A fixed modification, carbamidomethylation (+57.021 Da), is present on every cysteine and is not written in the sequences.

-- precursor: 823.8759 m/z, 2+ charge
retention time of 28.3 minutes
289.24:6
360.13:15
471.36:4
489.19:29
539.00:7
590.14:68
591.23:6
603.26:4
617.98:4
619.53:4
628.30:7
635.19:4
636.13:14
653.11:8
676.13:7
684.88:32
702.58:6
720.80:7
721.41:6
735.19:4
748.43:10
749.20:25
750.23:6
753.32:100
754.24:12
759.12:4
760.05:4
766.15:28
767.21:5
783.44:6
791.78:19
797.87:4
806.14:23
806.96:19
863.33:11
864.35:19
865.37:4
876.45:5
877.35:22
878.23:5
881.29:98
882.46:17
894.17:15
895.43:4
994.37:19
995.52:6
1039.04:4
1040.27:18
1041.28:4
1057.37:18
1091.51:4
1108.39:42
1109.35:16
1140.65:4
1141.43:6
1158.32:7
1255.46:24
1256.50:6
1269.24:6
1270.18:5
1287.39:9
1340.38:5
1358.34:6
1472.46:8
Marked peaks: y3 +ANR at 360.13, y4 +E at 489.19, y5 +T at 590.14, y6 +Y at 753.32, y7 +Q at 881.29, y8 +L at 994.37, y9 +N at 1108.39, y10 +M[+15.9949] at 1255.46, y10^2 at 628.30, y11^2 +I at 684.88, b4 at 539.00, b5 +N at 653.11, b6 +L at 766.15, b7 +Q at 894.17, b8 +Y at 1057.37, b9 +T at 1158.32, b10 +E at 1287.39, b11 +A at 1358.34, b12 +N at 1472.46, y6-18 at 735.19, y7-18 at 863.33, y7-17 at 864.35, b5-18 at 635.19, b5-17 at 636.13, b6-17 at 749.20, b7-17 at 877.35, b8-17 at 1040.27, b9-17 at 1141.43, b11-18 at 1340.38, y5 13C at 591.23, b6-17 13C at 750.23, y6 13C at 754.24, b6 13C at 767.21, y7-17 13C at 865.37, b7-17 13C at 878.23, y7 13C at 882.46, y8 13C at 995.52, b8-17 13C at 1041.28, y9 13C at 1109.35, y10 13C at 1256.50
Sequence: YDIM[+15.9949]NLQYTEANR - 99%
Modifications: oxidation on M4 | Intensity explained: 82% | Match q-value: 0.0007 | From protein: Metabotropic glutamate receptor 1 (Grm1, P97772) | Taxon: Mus musculus | Order not shown by the fragments: Y1-D2

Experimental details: The sample analysed here came from Mus musculus. The proteins underwent trypsin digestion. The instrument in this experiment was LTQ Orbitrap; ions were fragmented by CID. Low-resolution MS/MS; allow 0.5 m/z on fragment masses.